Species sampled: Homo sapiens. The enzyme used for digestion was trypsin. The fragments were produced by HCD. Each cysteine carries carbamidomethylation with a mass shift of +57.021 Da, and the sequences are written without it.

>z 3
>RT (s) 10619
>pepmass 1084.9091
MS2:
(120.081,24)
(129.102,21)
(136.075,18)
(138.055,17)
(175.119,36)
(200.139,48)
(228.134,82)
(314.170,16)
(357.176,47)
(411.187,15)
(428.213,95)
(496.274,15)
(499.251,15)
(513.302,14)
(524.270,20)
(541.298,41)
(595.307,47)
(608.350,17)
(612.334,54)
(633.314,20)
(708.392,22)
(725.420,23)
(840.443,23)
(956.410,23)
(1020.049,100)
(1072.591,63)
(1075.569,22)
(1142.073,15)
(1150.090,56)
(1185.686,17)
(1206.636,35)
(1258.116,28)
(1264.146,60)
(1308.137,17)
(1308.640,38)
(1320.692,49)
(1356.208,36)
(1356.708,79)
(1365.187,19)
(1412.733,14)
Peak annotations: 175.119: y1 +R, 1072.591: y9, 1185.686: y10 +L, 1020.049: y18++, 1150.090: y20++ +ME, 1206.636: y21++ +L, 1264.146: y22++ +D, 1320.692: y23++ +L, 1356.208: y24++ +A, 228.134: b2 +NL, 357.176: b3 +E, 428.213: b4 +A, 541.298: b5 +L, 612.334: b6 +A, 725.420: b7 +L, 840.443: b8 +D, 1075.569: y19-H2O++, 411.187: b4-NH3, 524.270: b5-NH3, 595.307: b6-NH3, 708.392: b7-NH3, 200.139: a2, 513.302: a5, 314.170: internal-LEA, 1356.708: y24++ M+1
Match: NLEALALDLMEPEQAVDLTLPKVEAMNKR as its M+1 isotope
P(correct): 0.90
Other contenders: n/a
Theoretical neutral mass: 3250.6941 Da; Matched intensity: 79%; Cleavages seen: 12 of 28; Species: Homo sapiens; Neutral mass: 3251.705 Da (M+1 peak); Order not shown by the fragments: N1-L2, M10-E11, P12-T19, P21-K28